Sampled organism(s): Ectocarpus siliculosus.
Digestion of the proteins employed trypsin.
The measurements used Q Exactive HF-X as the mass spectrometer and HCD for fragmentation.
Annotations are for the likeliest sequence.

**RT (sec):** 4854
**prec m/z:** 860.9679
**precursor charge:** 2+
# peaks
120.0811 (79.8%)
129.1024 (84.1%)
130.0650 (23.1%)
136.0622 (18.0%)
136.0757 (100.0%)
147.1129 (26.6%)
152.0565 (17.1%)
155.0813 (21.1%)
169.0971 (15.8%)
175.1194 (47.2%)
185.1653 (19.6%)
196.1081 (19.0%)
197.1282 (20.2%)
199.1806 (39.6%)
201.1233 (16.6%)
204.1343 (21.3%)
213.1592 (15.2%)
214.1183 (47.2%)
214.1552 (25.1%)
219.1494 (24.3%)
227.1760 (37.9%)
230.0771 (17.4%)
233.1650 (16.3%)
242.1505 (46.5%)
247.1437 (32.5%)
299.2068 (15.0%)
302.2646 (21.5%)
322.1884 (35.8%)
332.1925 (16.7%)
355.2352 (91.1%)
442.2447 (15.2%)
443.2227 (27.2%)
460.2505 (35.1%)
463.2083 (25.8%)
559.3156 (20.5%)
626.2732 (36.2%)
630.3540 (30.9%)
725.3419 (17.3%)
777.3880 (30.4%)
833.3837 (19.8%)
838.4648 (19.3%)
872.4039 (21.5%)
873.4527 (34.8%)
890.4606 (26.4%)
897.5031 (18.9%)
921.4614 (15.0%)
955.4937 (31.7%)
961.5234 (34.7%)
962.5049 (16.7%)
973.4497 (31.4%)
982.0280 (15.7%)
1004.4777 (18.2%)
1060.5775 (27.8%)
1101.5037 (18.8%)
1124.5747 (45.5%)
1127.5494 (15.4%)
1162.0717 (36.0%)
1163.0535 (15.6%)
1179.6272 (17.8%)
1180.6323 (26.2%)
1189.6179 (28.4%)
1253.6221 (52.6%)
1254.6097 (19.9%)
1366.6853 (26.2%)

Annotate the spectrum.
y(1) at 147.1129 | y(2) at 204.1343 | y(3) at 332.1925 | y(4) at 460.2505 | y(5) at 559.3156 | y(6) at 630.3540 | y(7) at 777.3880 | y(8) at 890.4606 | y(9) at 961.5234 | y(10) at 1124.5747 | y(11) at 1253.6221 | y(12) at 1366.6853 | b(2) at 227.1760 | b(3) at 355.2352 | y(1)-H2O at 129.1024 | y(4)-NH3 at 443.2227 | y(8)-NH3 at 873.4527 | y(10)-CH4SO at 1060.5775 | y(11)-CH4SO at 1189.6179 | a(2) at 199.1806 | Y immonium at 136.0757

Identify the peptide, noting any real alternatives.
LLQIEYALM[+15.9949]AVQQGK
Confidence: high, 99%

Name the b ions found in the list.
b2 and b3.

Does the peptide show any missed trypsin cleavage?
None present.

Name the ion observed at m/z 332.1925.
That's y(3) at m/z 332.1925, in other words the last 3 residues (QGK), charge 1+.